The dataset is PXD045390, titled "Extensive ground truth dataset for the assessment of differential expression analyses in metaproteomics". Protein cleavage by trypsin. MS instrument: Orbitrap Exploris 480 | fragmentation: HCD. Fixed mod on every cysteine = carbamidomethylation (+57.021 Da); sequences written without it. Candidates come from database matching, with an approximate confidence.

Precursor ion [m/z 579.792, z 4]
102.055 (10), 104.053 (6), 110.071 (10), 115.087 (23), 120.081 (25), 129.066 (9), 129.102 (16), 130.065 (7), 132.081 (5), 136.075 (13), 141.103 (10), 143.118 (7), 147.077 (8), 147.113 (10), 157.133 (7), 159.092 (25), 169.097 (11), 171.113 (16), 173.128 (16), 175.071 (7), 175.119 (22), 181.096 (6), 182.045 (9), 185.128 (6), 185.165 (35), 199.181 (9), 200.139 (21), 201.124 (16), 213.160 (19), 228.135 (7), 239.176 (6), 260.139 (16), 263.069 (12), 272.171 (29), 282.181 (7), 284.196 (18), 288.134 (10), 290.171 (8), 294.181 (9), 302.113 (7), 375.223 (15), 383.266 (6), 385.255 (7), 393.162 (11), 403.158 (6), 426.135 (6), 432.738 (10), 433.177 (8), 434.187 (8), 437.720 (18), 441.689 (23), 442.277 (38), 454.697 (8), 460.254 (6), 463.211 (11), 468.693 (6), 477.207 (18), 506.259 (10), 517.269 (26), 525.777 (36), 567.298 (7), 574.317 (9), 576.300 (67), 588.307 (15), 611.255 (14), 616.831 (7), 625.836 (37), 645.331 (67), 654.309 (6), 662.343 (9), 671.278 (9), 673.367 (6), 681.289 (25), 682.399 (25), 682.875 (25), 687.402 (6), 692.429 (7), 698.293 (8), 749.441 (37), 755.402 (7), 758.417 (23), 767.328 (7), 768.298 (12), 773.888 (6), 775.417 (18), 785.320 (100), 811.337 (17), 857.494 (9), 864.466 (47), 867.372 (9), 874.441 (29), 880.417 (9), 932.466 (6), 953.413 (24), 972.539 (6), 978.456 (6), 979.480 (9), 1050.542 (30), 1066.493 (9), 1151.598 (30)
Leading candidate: PSSHDFNPALVTWDGLHGLPR, 60% / SSPHDFNPALVTWDGLHGLPR, 30%
Another sequence also explains some of the peaks.
Precursor neutral mass: 2315.139 Da
Fragment matches (best match): 110.071 immonium H; 120.081 immonium F; 141.103 internal PA-CO; 143.118 internal GL-CO; 147.077 internal SS-CO; 157.133 internal AL-CO; 159.092 immonium W; 169.097 internal PA; 171.113 internal GL; 173.128 internal VT-CO; 175.071 internal SS; 175.119 y1; 185.128 internal AL; 185.165 internal LV-CO; 201.124 internal VT; 213.160 internal LV; 260.139 internal TW-CO; 272.171 y2; 282.181 internal PAL; 284.196 internal ALV; 288.134 internal TW; 290.171 y5++; 302.113 internal WD; 375.223 y7++; 385.255 y3; 393.162 b7++; 403.158 internal TWD; 432.738 y8++; 433.177 b8-NH3++; 441.689 b8++; 442.277 y4; 468.693 b9-NH3++; 477.207 b9++; 517.269 y9-NH3++; 525.777 y9++; 567.298 y10-H2O++; 576.300 y10++; 616.831 y11-H2O++; 625.836 y11++; 671.278 b6; 673.367 y12-H2O++; 749.441 y7; 768.298 b7-NH3; 785.320 b7; 864.466 y8; 953.413 b9; 1050.542 y9; 1066.493 b10; 1151.598 y10